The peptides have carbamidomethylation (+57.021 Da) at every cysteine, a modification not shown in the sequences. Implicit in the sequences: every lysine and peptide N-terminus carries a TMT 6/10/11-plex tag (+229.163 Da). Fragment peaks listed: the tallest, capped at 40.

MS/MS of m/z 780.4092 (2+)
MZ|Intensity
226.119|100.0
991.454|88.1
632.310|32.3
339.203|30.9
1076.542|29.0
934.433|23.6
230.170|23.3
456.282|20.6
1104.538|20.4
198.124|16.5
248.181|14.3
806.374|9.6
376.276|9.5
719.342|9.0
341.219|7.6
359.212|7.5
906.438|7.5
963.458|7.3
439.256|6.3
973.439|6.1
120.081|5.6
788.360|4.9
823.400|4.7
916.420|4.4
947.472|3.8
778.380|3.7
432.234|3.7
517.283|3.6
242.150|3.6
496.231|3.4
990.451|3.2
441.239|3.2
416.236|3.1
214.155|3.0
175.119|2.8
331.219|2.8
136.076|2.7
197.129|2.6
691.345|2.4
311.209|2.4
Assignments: internal PQ-CO at 198.12; internal QL-CO at 214.16; internal PQ at 226.12; whole tag at 230.17; internal QL at 242.15; a1 at 331.22; internal IPQ at 339.20; y3-H2O at 341.22; b1 at 359.21; b2 at 416.24; y4-NH3 at 439.26; y4 at 456.28; b3 at 517.28; b4 at 632.31; a5 at 691.35; b5 at 719.34; a6 at 778.38; b6-H2O at 788.36; b6 at 806.37; a7 at 906.44; b7-H2O at 916.42; b7 at 934.43; a8 at 963.46; b8-H2O at 973.44; b8 at 991.45; a9 at 1076.54; b9 at 1104.54
Possible sequences:
- EGTDSSQGIPQLV - high
Mods: only the fixed ones
Formula: C63[13C]4H111N16[15N]O25
Mass error: -0.2 ppm
Explained intensity: 89%
Cleavages seen: 9 of 12
Protein match: T-complex protein 1 subunit eta (CCT7, Q99832)
Residues: 11-23
Peptide ends: one end was not made by the enzyme
Order not shown by the fragments: P10-V13

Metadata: Source organism: Homo sapiens. Recorded for this sample: material: lung tissue; clinical group: never-smoker lung adenocarcinoma without EGFR or ALK alteration; extract: tryptic peptides, high-pH reversed-phase fraction, global proteome; fraction: 17. Proteins were digested with trypsin. For these measurements the instrument was Q Exactive and fragmentation was done by HCD.